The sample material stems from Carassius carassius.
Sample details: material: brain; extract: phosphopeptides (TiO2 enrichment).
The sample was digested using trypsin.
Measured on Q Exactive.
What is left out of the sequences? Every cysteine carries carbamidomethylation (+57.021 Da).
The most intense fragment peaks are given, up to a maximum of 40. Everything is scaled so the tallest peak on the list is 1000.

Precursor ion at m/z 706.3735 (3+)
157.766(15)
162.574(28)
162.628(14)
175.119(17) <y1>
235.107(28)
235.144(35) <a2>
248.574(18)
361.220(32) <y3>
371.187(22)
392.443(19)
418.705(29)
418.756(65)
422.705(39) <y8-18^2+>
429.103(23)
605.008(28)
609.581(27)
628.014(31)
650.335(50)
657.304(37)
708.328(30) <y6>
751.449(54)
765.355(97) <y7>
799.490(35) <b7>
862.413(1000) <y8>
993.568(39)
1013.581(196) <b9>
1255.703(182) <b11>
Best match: YVPRAVLVDLEPGTMDSVR, highly likely, 90%
Modifications: none; Monoisotopic mass: 2116.0987 Da; Precursor mass error: -0.0 ppm; Intensity explained: 76%; Bonds covered: 7 of 18; Precursor neutral mass: 2116.099 Da